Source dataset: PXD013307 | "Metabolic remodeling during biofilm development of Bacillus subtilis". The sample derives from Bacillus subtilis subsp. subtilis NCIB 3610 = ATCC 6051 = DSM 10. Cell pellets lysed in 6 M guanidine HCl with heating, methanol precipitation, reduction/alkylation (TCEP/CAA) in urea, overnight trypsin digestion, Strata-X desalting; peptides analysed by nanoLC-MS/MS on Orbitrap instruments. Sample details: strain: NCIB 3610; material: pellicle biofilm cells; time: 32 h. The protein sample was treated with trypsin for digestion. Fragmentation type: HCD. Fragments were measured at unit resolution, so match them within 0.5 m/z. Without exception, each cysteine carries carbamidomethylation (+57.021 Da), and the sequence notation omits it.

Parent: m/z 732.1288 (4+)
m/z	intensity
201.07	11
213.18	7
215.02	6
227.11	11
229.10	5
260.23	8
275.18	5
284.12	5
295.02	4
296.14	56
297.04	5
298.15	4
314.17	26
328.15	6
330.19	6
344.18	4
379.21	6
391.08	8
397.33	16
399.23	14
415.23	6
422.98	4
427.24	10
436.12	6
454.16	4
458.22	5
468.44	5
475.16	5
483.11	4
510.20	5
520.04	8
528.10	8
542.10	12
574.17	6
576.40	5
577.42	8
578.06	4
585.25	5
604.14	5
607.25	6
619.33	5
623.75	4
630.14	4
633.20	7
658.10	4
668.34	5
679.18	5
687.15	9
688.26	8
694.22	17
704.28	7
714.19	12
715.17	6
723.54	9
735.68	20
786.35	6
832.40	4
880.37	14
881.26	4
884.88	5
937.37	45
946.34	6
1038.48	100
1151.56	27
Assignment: HECFIVEGAGGISVPLGEDYLVSHVIK
How sure: 90%
Lower-ranked matches: none close
Modified residues: only the fixed ones
Chemical formula: C132H205N33O40S
Error: +4.1 ppm
Matched intensity: 13%
Bond coverage: 5 of 26
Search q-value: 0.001
Protein: ATP-dependent dethiobiotin synthetase BioD (bioD, P53558)
Location: 106-132
Measured neutral mass: 2924.486 Da
Order not fixed by the main ion series: H1-C3, I5-V6, E7-V14, P15-V25, I26-K27
Peaks accounted for: 735.68 -> y13^2, 399.23 -> a3, 714.19 -> y21^3, 427.24 -> b3, 687.15 -> y12^2 or b5, 260.23 -> y2, 786.35 -> b6, 574.17 -> b4